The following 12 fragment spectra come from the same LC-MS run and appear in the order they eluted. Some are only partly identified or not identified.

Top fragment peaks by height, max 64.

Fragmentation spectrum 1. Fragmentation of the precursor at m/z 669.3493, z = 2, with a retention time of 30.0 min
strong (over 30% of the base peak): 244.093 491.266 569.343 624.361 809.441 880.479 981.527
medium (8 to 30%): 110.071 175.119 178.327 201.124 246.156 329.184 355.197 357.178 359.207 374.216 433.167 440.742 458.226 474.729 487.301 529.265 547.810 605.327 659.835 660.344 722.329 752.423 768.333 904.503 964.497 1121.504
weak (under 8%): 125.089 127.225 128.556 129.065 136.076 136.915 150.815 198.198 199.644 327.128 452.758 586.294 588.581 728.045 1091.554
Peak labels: 110.071 is imm H | 129.065 is b2+ | 175.119 is y1+ | 244.093 is b3+ | 246.156 is y2+ | 329.184 is a4+ | 357.178 is b4+ | 374.216 is y3+ | 440.742 is y8++ | 458.226 is b5+ | 487.301 is y4+ | 491.266 is y9++ | 529.265 is b6+ | 547.810 is y10++ | 586.294 is b7+ | 605.327 is y11++ | 624.361 is y5+ | 660.344 is precursor-H2O++ | 752.423 is y6+ | 809.441 is y7+ | 880.479 is y8+ | 964.497 is b10+ | 981.527 is y9+
Putative IDs: {"GADITAGQHLQAR": "almost certain"}
Chemical formula: C55H92N20O19
Calculated monoisotopic mass: 1336.6848 Da
Share of listed intensity explained: 73%
Residues whose order the peaks leave open: G1-A2

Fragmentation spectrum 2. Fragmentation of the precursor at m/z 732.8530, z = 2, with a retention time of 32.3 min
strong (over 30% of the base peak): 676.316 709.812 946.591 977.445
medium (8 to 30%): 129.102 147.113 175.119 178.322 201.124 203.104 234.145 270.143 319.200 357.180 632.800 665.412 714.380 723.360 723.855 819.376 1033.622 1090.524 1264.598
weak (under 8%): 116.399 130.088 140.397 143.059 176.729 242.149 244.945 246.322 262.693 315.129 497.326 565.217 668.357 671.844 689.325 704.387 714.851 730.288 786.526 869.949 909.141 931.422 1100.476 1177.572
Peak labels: 129.102 is y1-H2O+ | 130.088 is y1-NH3+ | 147.113 is y1+ | 201.124 is b2+ | 234.145 is y2+ | 270.143 is b3-H2O+ | 357.180 is b4-H2O+ | 632.800 is y12++ | 676.316 is y13++ | 723.855 is precursor-H2O++ | 819.376 is y7+ | 977.445 is y9+ | 1090.524 is y10+ | 1177.572 is y11+ | 1264.598 is y12+
Putative IDs: {"ISSSISAHESTMSK": "almost certain"}
Chemical formula: C59H101N17O24S
Calculated monoisotopic mass: 1463.6926 Da
Share of listed intensity explained: 40%
Residues whose order the peaks leave open: S6-A7, H8-M12

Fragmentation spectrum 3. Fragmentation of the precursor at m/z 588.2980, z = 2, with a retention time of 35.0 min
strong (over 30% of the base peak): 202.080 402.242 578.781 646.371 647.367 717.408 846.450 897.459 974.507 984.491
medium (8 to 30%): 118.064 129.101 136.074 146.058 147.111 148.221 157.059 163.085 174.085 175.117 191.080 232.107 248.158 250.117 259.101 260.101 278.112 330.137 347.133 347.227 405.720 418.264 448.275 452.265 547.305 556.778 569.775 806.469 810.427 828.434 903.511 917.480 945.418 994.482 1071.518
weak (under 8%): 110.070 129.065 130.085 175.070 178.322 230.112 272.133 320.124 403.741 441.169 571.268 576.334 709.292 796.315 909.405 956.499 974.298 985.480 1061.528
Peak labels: 129.101 is y1-H2O+ | 130.085 is y1-NH3+ | 147.111 is y1+ | 174.085 is a2+ | 202.080 is b2+ | 259.101 is b3+ | 330.137 is b4+ | 347.227 is y3+ | 418.264 is y4+ | 441.169 is b5-H2O+ | 547.305 is y5+ | 646.371 is y6+ | 717.408 is y7+ | 828.434 is y8-H2O+ | 846.450 is y8+ | 917.480 is y9+ | 956.499 is y10-H2O+ | 974.507 is y10+ | 1061.528 is y11+
Putative IDs: {"NSGAEAVEASIK": "almost certain"}
Chemical formula: C48H82N14O20
Calculated monoisotopic mass: 1174.5830 Da
Share of listed intensity explained: 39%
Residues whose order the peaks leave open: S10-I11

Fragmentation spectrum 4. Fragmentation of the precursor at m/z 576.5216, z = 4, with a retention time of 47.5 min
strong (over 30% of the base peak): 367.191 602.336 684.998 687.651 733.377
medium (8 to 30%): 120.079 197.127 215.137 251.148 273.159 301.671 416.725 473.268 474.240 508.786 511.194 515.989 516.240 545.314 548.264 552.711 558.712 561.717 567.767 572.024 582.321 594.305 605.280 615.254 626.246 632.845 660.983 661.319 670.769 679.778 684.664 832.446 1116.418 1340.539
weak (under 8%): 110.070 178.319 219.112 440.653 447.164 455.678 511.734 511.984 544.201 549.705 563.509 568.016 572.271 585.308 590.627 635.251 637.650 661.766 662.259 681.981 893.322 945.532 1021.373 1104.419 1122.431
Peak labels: 110.070 is imm H | 120.079 is imm F | 215.137 is a2+ | 219.112 is FA internal | 273.159 is y5++ | 301.671 is y6++ | 367.191 is y7++ | 416.725 is y8++ | 447.164 is b7-H2O++ | 473.268 is y9++ | 508.786 is y10++ | 511.194 is b8-H2O++ | 515.989 is y18++++ | 516.240 is y18++++ isotope | 545.314 is y5+ | 561.717 is b9-H2O++ | 572.024 is precursor-H2O++++ | 572.271 is precursor-NH3++++ | 582.321 is y11++ | 585.308 is y6-NH3+ | 594.305 is y16+++ | 602.336 is y6+ | 632.845 is y12++ | 635.251 is b10-H2O++ | 670.769 is b11-H2O++ | 679.778 is b11++ | 687.651 is y18+++ | 733.377 is y7+ | 832.446 is y8+ | 893.322 is b7-H2O+ | 945.532 is y9+ | 1021.373 is b8-H2O+ | 1122.431 is b9-H2O+ | 1340.539 is b11-H2O+
Putative IDs: {"ELC(+47.98)EHHNQTFAIVMGGANRK": "more likely than not"}

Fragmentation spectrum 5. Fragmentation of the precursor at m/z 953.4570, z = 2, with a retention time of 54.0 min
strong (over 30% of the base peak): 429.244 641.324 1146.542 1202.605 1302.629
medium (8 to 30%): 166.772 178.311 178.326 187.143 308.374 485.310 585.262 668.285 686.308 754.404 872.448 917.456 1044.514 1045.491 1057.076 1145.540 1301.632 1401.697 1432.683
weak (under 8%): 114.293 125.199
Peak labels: 187.143 is a2+ | 429.244 is y4+ | 641.324 is y6+ | 686.308 is b7-H2O+ | 754.404 is y7+ | 917.456 is y8+ | 1202.605 is y11+ | 1432.683 is y13+
Putative IDs: {"TLGSDETPSTYIPDPNAK": "highly likely"}
Chemical formula: C82H128N20O32
Calculated monoisotopic mass: 1904.9004 Da
Share of listed intensity explained: 52%
Residues whose order the peaks leave open: T1-D5, E6-T7, P8-T10, P13-D14, P15-K18

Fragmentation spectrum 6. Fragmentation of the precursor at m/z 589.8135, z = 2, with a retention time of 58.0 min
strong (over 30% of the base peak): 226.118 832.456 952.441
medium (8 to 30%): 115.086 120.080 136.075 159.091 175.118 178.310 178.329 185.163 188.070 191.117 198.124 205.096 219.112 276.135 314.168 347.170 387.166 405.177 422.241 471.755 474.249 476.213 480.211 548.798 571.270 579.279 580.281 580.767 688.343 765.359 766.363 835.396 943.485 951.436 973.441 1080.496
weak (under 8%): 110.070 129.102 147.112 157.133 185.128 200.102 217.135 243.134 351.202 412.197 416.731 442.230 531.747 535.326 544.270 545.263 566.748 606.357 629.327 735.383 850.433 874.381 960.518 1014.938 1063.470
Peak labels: 120.080 is imm F | 129.102 is y1-H2O+ | 147.112 is y1+ | 191.117 is a2+ | 219.112 is b2+ | 276.135 is AFG internal | 314.168 is EAL internal | 347.170 is b3+ | 351.202 is y3+ | 416.731 is y8++ | 422.241 is y4+ | 471.755 is y9-H2O++ | 535.326 is y5+ | 606.357 is y6+ | 629.327 is PEALAF internal | 832.456 is y8+ | 943.485 is y9-NH3+ | 960.518 is y9+
Putative IDs: {"FAQPEALAFGK": "almost certain"}
Chemical formula: C56H83N13O15
Calculated monoisotopic mass: 1177.6132 Da
Share of listed intensity explained: 37%
Residues whose order the peaks leave open: F1-A2, P4-E5, F9-G10

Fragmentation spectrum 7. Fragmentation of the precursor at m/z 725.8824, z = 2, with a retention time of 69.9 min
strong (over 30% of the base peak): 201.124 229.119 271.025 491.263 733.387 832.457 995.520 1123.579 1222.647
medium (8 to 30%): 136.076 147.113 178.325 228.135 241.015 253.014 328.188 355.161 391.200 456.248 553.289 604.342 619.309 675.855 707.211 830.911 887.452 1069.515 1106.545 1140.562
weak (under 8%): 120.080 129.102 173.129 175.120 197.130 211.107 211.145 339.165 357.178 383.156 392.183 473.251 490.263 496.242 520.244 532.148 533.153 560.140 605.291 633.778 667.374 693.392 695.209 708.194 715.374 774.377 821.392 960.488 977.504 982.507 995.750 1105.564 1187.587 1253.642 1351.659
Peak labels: 129.102 is y1-H2O+ | 136.076 is imm Y | 147.113 is y1+ | 201.124 is a2+ | 211.107 is b2-H2O+ | 211.145 is LP internal | 228.135 is VQ internal | 229.119 is b2+ | 328.188 is b3+ | 339.165 is EVQ-H2O internal | 357.178 is EVQ internal | 391.200 is VQY internal | 392.183 is YVE internal | 456.248 is b4+ | 473.251 is y4-H2O+ | 490.263 is VQYV internal | 491.263 is y4+ | 520.244 is EVQY internal | 553.289 is y9-H2O++ | 604.342 is y5+ | 619.309 is b5+ | 715.374 is y6-H2O+ | 733.387 is y6+ | 832.457 is y7+ | 977.504 is y8-H2O+ | 995.520 is y8+ | 1105.564 is y9-H2O+ | 1106.545 is y9-NH3+ | 1123.579 is y9+ | 1222.647 is y10+
Putative IDs: {"VEVQYVELPGW(+3.99)K": "highly likely"}
Chemical formula: C68H103N15O20
Calculated monoisotopic mass: 1449.7504 Da
Share of listed intensity explained: 70%
Residues whose order the peaks leave open: V1-E2, P9-W11

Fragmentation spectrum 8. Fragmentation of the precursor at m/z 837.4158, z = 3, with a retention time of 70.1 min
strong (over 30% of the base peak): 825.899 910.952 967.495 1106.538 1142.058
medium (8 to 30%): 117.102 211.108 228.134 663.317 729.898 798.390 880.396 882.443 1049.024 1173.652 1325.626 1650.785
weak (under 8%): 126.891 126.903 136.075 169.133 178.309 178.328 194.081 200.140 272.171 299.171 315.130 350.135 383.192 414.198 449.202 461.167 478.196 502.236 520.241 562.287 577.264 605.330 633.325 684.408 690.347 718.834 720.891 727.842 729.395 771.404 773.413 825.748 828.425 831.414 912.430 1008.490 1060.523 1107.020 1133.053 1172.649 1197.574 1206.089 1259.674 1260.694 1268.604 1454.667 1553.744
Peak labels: 136.075 is imm Y | 200.140 is a2+ | 211.108 is b2-NH3+ | 228.134 is b2+ | 299.171 is b3+ | 315.130 is QAD internal | 350.135 is ADY internal | 383.192 is PVEG internal | 414.198 is b4+ | 449.202 is DYLG internal | 478.196 is QADY internal | 577.264 is b5+ | 663.317 is y10++ | 690.347 is b6+ | 718.834 is y11-H2O++ | 727.842 is y11++ | 825.899 is y13++ | 831.414 is precursor-H2O+++ | 880.396 is y6+ | 882.443 is y14++ | 910.952 is y15++ | 967.495 is y16++ | 1008.490 is y7+ | 1049.024 is y17++ | 1106.538 is y18++ | 1133.053 is y19-H2O++ | 1142.058 is y19++ | 1197.574 is y20-NH3++ | 1206.089 is y20++ | 1268.604 is y9+ | 1325.626 is y10+ | 1454.667 is y11+ | 1553.744 is y12+ | 1650.785 is y13+
Putative IDs: {"VQADYLGLPVEGPYKPEH(+15.99)YRY": "about even", "VQADYLGLPVEGPYKP(+15.99)EHYRY": "less likely"}

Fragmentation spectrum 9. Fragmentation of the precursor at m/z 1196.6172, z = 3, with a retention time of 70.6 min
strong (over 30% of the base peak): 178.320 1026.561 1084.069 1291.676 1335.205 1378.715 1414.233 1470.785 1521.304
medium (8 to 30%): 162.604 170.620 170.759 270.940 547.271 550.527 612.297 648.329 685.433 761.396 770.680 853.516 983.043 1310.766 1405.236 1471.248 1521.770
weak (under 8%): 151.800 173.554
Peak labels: 547.271 is b6+ | 648.329 is b7+ | 685.433 is y6+ | 761.396 is b8+ | 853.516 is y8+ | 983.043 is y19++ | 1026.561 is y20++ | 1084.069 is y21++ | 1291.676 is y25++ | 1310.766 is y13+ | 1335.205 is y26++ | 1378.715 is y27++ | 1405.236 is y28-H2O++ | 1414.233 is y28++ | 1470.785 is y29++ | 1521.304 is y30++
Putative IDs: {"SSSTALTLASSSQSIDSPQASRN(+0.98)GSLLSPAPQTLVK": "highly likely"}
Chemical formula: C150H255N43O58
Calculated monoisotopic mass: 3586.8326 Da
Share of listed intensity explained: 75%
Residues whose order the peaks leave open: S1-L6, S12-I15, P18-N23, G24-S28, P29-A30, P31-K36

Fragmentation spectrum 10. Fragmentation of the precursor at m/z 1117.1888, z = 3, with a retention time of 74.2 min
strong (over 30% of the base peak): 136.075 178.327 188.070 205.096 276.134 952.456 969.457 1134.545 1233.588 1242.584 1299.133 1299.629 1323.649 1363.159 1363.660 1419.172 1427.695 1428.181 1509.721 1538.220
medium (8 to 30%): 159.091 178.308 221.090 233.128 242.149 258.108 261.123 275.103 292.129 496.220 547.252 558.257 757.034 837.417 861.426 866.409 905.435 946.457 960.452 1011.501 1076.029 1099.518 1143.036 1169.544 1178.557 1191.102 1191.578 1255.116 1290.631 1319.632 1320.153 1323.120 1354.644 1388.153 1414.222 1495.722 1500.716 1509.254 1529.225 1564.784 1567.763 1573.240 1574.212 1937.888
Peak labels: 136.075 is imm Y | 159.091 is imm W | 205.096 is y1+ | 221.090 is YG internal | 233.128 is PY-CO internal | 242.149 is QL internal | 258.108 is QE internal | 261.123 is PY internal | 276.134 is y2+ | 292.129 is YGA internal | 496.220 is y4+ | 547.252 is PYSAQ internal | 558.257 is b5-H2O+ | 866.409 is y7+ | 905.435 is b16++ | 960.452 is b17-H2O++ | 969.457 is b17++ | 1099.518 is b19++ | 1143.036 is b20++ | 1169.544 is b21-H2O++ | 1178.557 is b21++ | 1233.588 is b22-H2O++ | 1242.584 is b22++ | 1290.631 is b23-NH3++ | 1299.133 is b23++ | 1299.629 is b23++ isotope | 1323.120 is y23++ | 1354.644 is b24-NH3++ | 1363.159 is b24++ | 1363.660 is b24++ isotope | 1419.172 is b25-NH3++ | 1427.695 is b25++ | 1428.181 is y25-H2O++ | 1500.716 is b26-NH3++ | 1509.721 is y26-H2O++ | 1529.225 is b27-NH3++ | 1573.240 is b28++ | 1937.888 is b17+
Putative IDs: {"ESPYVEPAGRNPVEHFQPYSAQLQEYGAW": "highly likely"}
Chemical formula: C153H213N39O47
Calculated monoisotopic mass: 3348.5476 Da
Share of listed intensity explained: 66%
Residues whose order the peaks leave open: E1-E6, P7-F16, P18-Y19, Y26-G27

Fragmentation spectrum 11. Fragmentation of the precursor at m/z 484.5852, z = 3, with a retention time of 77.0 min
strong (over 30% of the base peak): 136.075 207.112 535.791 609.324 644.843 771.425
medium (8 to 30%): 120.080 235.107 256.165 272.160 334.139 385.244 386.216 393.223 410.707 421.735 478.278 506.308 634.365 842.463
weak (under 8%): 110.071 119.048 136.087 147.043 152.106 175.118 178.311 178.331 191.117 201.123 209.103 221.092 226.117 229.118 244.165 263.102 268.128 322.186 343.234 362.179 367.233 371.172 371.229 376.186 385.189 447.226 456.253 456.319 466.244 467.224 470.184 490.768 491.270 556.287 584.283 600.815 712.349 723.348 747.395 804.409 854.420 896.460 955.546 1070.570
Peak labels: 110.071 is imm H | 120.080 is imm F | 136.075 is imm Y | 175.118 is y1+ | 201.123 is DL-CO internal | 207.112 is a2+ | 209.103 is AH internal | 229.118 is DL internal | 235.107 is b2+ | 263.102 is FD internal | 322.186 is y2+ | 334.139 is AFD internal | 376.186 is FDL internal | 386.216 is y6++ | 393.223 is y3+ | 421.735 is y7++ | 447.226 is AFDL internal | 478.278 is y8++ | 506.308 is y4+ | 535.791 is y9++ | 600.815 is y10-NH3++ | 609.324 is y10++ | 634.365 is y5+ | 644.843 is y11++ | 771.425 is y6+ | 842.463 is y7+ | 955.546 is y8+ | 1070.570 is y9+
Putative IDs: {"YAFDLAHQLAFR": "almost certain"}
Chemical formula: C69H98N18O17
Calculated monoisotopic mass: 1450.7357 Da
Share of listed intensity explained: 79%
Residues whose order the peaks leave open: none

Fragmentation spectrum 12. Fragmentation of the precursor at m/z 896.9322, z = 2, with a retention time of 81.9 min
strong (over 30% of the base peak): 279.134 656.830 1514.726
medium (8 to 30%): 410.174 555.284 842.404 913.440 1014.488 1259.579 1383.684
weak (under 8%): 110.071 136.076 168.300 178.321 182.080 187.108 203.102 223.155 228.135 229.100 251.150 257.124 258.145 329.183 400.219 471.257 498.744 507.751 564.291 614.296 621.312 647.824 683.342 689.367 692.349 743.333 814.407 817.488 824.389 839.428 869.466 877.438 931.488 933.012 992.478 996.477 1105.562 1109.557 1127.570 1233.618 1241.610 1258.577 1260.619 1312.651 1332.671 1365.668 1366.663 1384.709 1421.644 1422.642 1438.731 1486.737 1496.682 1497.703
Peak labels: 110.071 is imm H | 136.076 is imm Y | 182.080 is y1+ | 223.155 is a2+ | 228.135 is LN internal | 229.100 is MP internal | 251.150 is b2+ | 257.124 is NAA internal | 279.134 is y2+ | 329.183 is TLN internal | 400.219 is ATLN internal | 410.174 is y3+ | 498.744 is b9-H2O++ | 507.751 is b9++ | 555.284 is b10-H2O++ | 564.291 is b10++ | 614.296 is b5+ | 621.312 is b11++ | 647.824 is b12-H2O++ | 656.830 is b12++ | 683.342 is b13-H2O++ | 692.349 is b13++ | 743.333 is b6+ | 814.407 is a7+ | 824.389 is b7-H2O+ | 842.404 is b7+ | 913.440 is b8+ | 996.477 is b9-H2O+ | 1014.488 is b9+ | 1109.557 is b10-H2O+ | 1127.570 is b10+ | 1241.610 is b11+ | 1312.651 is b12+ | 1365.668 is b13-H2O+ | 1366.663 is b13-NH3+ | 1383.684 is b13+ | 1486.737 is a14+ | 1497.703 is b14-NH3+ | 1514.726 is b14+
Putative IDs: {"HITFDEVATLNAAMPY": "almost certain"}
Chemical formula: C81H121N19O25S
Calculated monoisotopic mass: 1791.8502 Da
Share of listed intensity explained: 81%
Residues whose order the peaks leave open: H1-I2, T3-D5

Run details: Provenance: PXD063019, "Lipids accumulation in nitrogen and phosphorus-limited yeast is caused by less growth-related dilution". Species in the dataset: Yarrowia lipolytica and Rhodotorula toruloides. Conditions of this sample: strain: IFO0880; material: cells; method: label-free data-dependent acquisition, Orbitrap Fusion Lumos. Digestion: trypsin. Ion dissociation was performed by HCD.